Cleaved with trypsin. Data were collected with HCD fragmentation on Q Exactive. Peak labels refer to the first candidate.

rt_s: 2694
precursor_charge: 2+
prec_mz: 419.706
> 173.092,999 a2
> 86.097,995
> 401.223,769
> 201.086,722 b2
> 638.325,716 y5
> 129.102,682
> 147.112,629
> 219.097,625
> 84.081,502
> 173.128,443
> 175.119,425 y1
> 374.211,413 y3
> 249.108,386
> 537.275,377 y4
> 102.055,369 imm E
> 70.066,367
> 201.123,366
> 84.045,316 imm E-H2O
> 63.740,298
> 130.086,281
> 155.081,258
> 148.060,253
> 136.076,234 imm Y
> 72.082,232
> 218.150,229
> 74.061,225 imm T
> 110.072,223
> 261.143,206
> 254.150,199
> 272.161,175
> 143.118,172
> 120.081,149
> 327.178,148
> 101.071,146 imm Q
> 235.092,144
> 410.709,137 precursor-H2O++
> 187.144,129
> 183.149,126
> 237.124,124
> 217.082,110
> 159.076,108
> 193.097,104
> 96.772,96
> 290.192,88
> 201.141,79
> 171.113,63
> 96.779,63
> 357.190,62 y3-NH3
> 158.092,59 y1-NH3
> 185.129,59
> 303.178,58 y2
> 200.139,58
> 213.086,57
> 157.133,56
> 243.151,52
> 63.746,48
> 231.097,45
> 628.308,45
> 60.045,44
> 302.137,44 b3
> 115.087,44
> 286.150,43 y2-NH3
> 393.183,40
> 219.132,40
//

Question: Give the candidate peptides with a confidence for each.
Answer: AETYAQR 98%

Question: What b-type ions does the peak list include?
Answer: b2 and b3.

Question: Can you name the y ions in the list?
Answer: y1, y2, y3, y4 and y5.